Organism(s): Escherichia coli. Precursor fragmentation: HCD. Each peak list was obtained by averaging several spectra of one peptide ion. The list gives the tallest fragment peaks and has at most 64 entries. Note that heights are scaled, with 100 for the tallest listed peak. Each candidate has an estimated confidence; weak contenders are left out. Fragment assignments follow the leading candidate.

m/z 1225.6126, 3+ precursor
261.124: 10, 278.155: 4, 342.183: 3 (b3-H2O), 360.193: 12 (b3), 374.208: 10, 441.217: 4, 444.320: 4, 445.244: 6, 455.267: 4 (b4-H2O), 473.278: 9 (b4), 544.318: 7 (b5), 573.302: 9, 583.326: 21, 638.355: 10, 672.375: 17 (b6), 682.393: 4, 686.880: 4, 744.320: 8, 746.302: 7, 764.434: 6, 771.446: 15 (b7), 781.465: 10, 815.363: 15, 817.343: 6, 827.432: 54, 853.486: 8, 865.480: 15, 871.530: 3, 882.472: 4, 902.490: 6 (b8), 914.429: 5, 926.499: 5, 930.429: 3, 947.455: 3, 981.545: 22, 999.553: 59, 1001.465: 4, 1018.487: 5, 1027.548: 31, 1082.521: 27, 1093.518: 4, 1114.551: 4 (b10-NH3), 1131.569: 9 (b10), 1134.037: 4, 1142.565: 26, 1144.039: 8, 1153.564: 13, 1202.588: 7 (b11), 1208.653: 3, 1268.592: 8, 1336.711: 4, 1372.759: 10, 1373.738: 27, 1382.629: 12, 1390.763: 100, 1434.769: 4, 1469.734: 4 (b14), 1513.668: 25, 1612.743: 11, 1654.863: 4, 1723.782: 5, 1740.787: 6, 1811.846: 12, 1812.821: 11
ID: VPYIAQVMNDAPAVASTDYM(ox)KLFAEQVRTYVPA
Match confidence: 0.90
Intensity explained: 13%
Bonds covered: 9 of 32
Organism: Escherichia coli
Order not fixed by the main ion series: V1-Y3, N9-D10, P12-V14, A15-A33